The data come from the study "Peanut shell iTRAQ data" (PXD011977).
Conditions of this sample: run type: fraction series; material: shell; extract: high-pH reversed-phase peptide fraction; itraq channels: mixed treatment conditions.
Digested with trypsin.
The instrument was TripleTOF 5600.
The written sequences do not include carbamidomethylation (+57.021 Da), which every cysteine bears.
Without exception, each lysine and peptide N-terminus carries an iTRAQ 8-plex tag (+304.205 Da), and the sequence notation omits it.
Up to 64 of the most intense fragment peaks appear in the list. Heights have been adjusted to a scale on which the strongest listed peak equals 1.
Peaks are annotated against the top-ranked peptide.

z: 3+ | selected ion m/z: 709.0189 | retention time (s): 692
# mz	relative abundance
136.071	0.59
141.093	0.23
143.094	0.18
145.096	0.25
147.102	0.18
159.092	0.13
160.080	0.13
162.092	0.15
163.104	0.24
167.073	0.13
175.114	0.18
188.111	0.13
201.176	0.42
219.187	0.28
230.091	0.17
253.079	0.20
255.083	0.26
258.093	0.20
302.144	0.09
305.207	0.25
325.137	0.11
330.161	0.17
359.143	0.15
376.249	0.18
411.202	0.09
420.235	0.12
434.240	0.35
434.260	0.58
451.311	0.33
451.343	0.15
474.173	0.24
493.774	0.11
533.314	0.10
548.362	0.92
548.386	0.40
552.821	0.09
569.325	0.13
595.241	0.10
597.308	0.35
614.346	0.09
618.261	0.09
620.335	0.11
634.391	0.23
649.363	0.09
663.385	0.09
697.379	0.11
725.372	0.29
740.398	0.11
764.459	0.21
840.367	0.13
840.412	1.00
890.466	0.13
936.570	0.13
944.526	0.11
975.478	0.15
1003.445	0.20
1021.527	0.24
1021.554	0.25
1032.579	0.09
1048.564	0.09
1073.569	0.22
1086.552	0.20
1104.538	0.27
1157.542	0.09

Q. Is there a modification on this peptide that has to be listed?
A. No, none to report.

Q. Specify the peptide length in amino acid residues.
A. Its length is 12 residues.

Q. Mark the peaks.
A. y1+ at 451.311, y2+ at 548.362, y3+ at 663.385, y4+ at 764.459, y6+ at 1021.527, b1+ at 434.260, b2+ at 597.308, b3+ at 725.372, b4+ at 840.412, b5+ at 1003.445, y7-H2O+ at 1104.538, a2+ at 569.325, a3+ at 697.379

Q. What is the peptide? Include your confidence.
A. EYQDYTPCTDPK
Estimated confidence: very high, 99%

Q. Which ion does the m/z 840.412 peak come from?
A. The peak at m/z 840.412 is b4+: the first 4 residues (EYQD), charge 1+.

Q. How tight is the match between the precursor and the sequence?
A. The theoretical m/z is 709.0171, which gives an error of +2.5 ppm.

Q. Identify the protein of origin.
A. Methyltransferase (Ahy_Scaffold1g107339, A0A444WVK0), residues 77 to 88.